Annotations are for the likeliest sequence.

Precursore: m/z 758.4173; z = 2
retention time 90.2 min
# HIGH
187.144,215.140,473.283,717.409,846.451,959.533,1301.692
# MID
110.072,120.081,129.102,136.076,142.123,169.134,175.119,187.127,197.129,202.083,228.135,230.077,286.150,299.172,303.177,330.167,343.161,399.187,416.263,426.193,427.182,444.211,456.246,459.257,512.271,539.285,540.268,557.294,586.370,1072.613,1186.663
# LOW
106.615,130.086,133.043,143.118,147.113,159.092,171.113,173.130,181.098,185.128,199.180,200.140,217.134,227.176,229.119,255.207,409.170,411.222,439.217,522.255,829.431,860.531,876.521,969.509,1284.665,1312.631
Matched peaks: 175.119 is y1 | 303.177 is y2 | 416.263 is y3 | 473.283 is y4 | 586.370 is y5 | 717.409 is y6 | 846.451 is y7 | 959.533 is y8 | 1072.613 is y9 | 1186.663 is y10 | 1301.692 is y11 | 215.140 is b2 | 330.167 is b3 | 444.211 is b4 | 557.294 is b5 | 286.150 is y2-NH3 | 829.431 is y7-NH3 | 1284.665 is y11-NH3 | 197.129 is b2-H2O | 426.193 is b4-H2O | 427.182 is b4-NH3 | 539.285 is b5-H2O | 540.268 is b5-NH3 | 187.144 is a2 | 143.118 is internal-LG-CO | 171.113 is internal-LG | 199.180 is internal-LL-CO | 200.140 is internal-NL-CO | 202.083 is internal-DN-CO | 227.176 is internal-LL | 228.135 is internal-NL | 229.119 is internal-ID | 230.077 is internal-DN | 299.172 is internal-GLQ | 343.161 is internal-IDN | 456.246 is internal-IDNL
Proposed sequence: TIDNLLEMLGLQR
Match confidence: high, 99%
Monoisotopic mass: 1514.8127 Da
Matched intensity: 78%
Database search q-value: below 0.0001
Neutral mass: 1514.820 Da

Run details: The protein sample was treated with trypsin for digestion. The method of fragmentation was HCD.